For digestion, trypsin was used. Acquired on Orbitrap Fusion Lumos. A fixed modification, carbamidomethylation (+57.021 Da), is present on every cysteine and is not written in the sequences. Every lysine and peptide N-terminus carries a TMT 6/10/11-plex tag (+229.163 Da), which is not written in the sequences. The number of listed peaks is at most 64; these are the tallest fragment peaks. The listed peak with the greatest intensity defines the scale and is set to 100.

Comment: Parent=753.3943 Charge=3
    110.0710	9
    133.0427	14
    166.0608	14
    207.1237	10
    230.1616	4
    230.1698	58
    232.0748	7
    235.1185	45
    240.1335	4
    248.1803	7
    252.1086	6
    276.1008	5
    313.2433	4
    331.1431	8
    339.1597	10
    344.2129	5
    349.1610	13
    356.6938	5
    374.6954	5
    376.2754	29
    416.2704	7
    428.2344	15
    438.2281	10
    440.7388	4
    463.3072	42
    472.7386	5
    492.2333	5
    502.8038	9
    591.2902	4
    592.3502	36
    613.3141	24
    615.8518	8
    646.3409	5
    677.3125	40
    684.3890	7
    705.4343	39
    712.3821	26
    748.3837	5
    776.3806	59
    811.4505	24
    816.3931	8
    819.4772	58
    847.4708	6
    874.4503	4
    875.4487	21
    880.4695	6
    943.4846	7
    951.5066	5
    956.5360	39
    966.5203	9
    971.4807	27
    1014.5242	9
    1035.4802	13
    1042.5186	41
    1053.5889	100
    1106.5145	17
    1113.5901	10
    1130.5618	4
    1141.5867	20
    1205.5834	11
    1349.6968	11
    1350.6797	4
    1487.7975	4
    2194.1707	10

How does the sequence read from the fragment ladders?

Precursor: m/z 753.3943; charge: 3+; neutral mass: 2257.161 Da.

Stepping through the y ions from the C-terminus, beginning from water plus a proton (19.018):
y1 376.2754: +357.2576 = K(+229.16)
y2 463.3072: +87.0318 = S
y3 592.3502: +129.0430 = E
y4 705.4343: +113.0841 = L/I
y5 819.4772: +114.0429 = N
y6 956.5360: +137.0588 = H
y7 1053.5889: +97.0529 = P
Gap between the last y ion and the whole peptide (MH+): 1204.58 = a stretch of undetermined residues

b series | from N-terminus | start H+ (1.007):
b2 492.2333: +491.2260 = a gap, perhaps D + M(+15.99), or M + M, after taking off the terminal +229.16
b4 677.3125: +185.0792 = a gap, perhaps A + N, or G + Q
b5 776.3806: +99.0681 = V
b6 875.4487: +99.0681 = V
b7 1035.4802: +160.0315 = C(+57.02)
b8 1106.5145: +71.0343 = A
b9 1205.5834: +99.0689 = V

These singly charged ions give only part of the sequence: [gap 491.2260][gap 185.0792]VVCAVPHNLESK. L = Leu or Ile.

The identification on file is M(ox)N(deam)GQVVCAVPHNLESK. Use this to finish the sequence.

Gap 491.2260 -> (tmt)-M(ox)N(deam) (491.225)
Gap 185.0792 -> GQ (185.080)
Calculated mass 2257.160 Da; observed 2257.161 Da.

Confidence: confident
Ions assigned: 110.07 [immonium H], 133.04 [immonium C(cam)], 207.12 [internal PH-CO], 230.17 [whole tag], 232.07 [internal CA], 235.12 [internal PH], 252.11 [internal HN], 331.14 [internal VCA], 344.21 [y4-H2O++], 349.16 [internal PHN], 376.28 [y1], 428.23 [b2-CH4SO], 463.31 [y2], 492.23 [b2], 591.29 [internal PHNLE], 592.35 [y3], 613.31 [b4-CH4SO], 677.31 [b4], 705.43 [y4], 712.38 [b5-CH4SO], 748.38 [a5], 776.38 [b5], 811.45 [b6-CH4SO], 819.48 [y5], 875.45 [b6], 956.54 [y6], 971.48 [b7-CH4SO], 1035.48 [b7], 1042.52 [b8-CH4SO], 1053.59 [y7], 1106.51 [b8], 1141.59 [b9-CH4SO], 1205.58 [b9]